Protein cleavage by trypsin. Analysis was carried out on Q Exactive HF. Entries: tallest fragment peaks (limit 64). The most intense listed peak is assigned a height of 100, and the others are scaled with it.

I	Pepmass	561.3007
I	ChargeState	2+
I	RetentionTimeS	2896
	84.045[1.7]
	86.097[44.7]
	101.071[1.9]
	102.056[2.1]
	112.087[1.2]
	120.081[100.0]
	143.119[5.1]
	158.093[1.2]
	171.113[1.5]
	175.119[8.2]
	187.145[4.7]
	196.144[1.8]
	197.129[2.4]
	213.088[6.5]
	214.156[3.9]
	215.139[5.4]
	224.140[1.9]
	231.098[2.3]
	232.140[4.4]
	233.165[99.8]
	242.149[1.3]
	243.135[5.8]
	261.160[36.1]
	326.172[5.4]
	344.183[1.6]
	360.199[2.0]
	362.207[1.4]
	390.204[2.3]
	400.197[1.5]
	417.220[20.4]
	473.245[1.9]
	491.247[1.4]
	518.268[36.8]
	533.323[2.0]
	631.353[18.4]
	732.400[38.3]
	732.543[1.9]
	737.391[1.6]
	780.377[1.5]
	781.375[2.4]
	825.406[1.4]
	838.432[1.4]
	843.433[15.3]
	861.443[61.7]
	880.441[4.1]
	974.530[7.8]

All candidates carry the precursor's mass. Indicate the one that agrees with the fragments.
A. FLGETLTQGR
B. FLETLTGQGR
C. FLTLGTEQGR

Best fit: B

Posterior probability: 0.99
Peak assignments: 84.05 Imm-E-H2O, 86.10 Imm-L/I, 101.07 Imm-Q, 102.06 Imm-E, 112.09 Imm-R-NH3, 120.08 Imm-F, 158.09 y1-NH3, 175.12 y1, 187.15 internal-TL-CO, 197.13 internal-TL-H2O, 213.09 internal-ET-H2O, 215.14 internal-TL, 231.10 internal-ET, 232.14 y2, 233.17 a2, 243.14 internal-LE, 261.16 b2, 326.17 internal-LET-H2O, 344.18 internal-LET, 360.20 y3, 362.21 a3, 390.20 b3, 400.20 y4-NH3, 417.22 y4, 473.25 b4-H2O, 491.25 b4, 518.27 y5, 631.35 y6, 732.40 y7, 843.43 y8-H2O, 861.44 y8, 974.53 y9